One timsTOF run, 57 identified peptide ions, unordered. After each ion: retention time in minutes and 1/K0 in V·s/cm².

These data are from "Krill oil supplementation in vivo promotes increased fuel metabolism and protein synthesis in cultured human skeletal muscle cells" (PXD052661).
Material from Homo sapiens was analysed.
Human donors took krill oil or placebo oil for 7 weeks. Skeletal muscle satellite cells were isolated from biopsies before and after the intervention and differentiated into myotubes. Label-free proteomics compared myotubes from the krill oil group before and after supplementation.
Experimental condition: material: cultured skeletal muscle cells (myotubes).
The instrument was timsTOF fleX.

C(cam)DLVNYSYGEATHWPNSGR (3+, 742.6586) RT 28.5 min; 1/K0 = 0.918
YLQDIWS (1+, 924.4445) RT 30.3 min; 1/K0 = 1.273
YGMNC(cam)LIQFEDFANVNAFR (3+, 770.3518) RT 55.0 min; 1/K0 = 0.925
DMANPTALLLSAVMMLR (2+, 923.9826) RT 65.6 min; 1/K0 = 1.056
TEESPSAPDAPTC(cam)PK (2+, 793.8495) RT 12.6 min; 1/K0 = 0.941
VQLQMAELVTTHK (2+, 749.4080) RT 27.0 min; 1/K0 = 0.962
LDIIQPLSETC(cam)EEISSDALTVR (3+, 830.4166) RT 51.4 min; 1/K0 = 0.968
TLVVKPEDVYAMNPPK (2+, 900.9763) RT 27.5 min; 1/K0 = 1.083
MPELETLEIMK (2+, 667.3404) RT 38.6 min; 1/K0 = 0.888
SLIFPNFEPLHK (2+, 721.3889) RT 37.9 min; 1/K0 = 0.931
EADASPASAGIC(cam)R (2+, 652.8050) RT 12.1 min; 1/K0 = 0.854
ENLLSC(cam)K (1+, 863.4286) RT 12.7 min; 1/K0 = 1.237
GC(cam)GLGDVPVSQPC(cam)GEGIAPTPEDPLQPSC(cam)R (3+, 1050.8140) RT 36.8 min; 1/K0 = 0.954
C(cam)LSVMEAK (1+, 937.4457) RT 15.2 min; 1/K0 = 1.275
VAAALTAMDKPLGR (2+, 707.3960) RT 22.7 min; 1/K0 = 0.972
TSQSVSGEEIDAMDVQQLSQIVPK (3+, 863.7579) RT 45.6 min; 1/K0 = 0.987
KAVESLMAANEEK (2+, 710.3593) RT 12.7 min; 1/K0 = 0.893
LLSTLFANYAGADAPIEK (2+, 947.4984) RT 42.2 min; 1/K0 = 1.080
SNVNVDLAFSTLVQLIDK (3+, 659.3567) RT 61.9 min; 1/K0 = 0.871
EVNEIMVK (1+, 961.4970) RT 16.0 min; 1/K0 = 1.276
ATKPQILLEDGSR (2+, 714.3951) RT 17.1 min; 1/K0 = 0.926
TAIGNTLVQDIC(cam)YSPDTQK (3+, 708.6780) RT 33.5 min; 1/K0 = 0.855
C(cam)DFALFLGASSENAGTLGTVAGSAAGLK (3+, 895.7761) RT 51.6 min; 1/K0 = 1.028
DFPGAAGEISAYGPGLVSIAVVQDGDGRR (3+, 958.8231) RT 48.4 min; 1/K0 = 1.045
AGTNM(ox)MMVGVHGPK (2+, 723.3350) RT 14.2 min; 1/K0 = 0.954
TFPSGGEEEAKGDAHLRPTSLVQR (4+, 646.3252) RT 19.6 min; 1/K0 = 0.861
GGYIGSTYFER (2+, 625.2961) RT 24.3 min; 1/K0 = 0.880
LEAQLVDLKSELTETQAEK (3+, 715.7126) RT 32.4 min; 1/K0 = 0.911
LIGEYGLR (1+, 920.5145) RT 21.7 min; 1/K0 = 1.276
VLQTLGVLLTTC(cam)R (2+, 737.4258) RT 40.1 min; 1/K0 = 0.994
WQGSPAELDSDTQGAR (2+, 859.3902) RT 19.5 min; 1/K0 = 0.970
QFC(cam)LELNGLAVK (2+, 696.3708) RT 39.4 min; 1/K0 = 0.943
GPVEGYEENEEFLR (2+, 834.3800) RT 26.2 min; 1/K0 = 0.983
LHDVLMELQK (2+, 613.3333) RT 23.7 min; 1/K0 = 0.867
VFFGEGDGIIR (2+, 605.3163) RT 32.8 min; 1/K0 = 0.859
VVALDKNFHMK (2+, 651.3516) RT 16.4 min; 1/K0 = 0.904
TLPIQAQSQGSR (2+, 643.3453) RT 14.1 min; 1/K0 = 0.865
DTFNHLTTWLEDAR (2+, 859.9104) RT 39.2 min; 1/K0 = 1.008
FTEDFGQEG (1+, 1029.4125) RT 21.7 min; 1/K0 = 1.275
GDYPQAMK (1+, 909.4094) RT 10.0 min; 1/K0 = 1.245
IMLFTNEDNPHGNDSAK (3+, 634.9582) RT 21.0 min; 1/K0 = 0.861
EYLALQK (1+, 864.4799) RT 16.8 min; 1/K0 = 1.227
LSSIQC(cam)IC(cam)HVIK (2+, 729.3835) RT 23.6 min; 1/K0 = 0.968
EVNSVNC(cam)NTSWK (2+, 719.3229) RT 13.7 min; 1/K0 = 0.905
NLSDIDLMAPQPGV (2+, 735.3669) RT 44.7 min; 1/K0 = 0.920
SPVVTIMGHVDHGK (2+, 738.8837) RT 17.5 min; 1/K0 = 0.956
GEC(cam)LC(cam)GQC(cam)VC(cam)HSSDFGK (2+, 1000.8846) RT 14.6 min; 1/K0 = 1.074
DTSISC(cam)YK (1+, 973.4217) RT 11.0 min; 1/K0 = 1.273
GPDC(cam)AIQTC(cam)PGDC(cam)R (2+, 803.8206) RT 12.7 min; 1/K0 = 0.950
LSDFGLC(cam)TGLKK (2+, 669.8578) RT 23.1 min; 1/K0 = 0.930
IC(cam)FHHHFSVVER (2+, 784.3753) RT 14.3 min; 1/K0 = 0.963
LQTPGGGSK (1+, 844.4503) RT 7.5 min; 1/K0 = 1.217
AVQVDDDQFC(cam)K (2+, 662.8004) RT 16.3 min; 1/K0 = 0.869
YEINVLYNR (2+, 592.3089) RT 26.9 min; 1/K0 = 0.864
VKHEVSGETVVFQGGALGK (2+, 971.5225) RT 19.0 min; 1/K0 = 1.062
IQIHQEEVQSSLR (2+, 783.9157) RT 16.5 min; 1/K0 = 0.966
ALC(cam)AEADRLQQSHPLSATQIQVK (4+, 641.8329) RT 24.3 min; 1/K0 = 0.865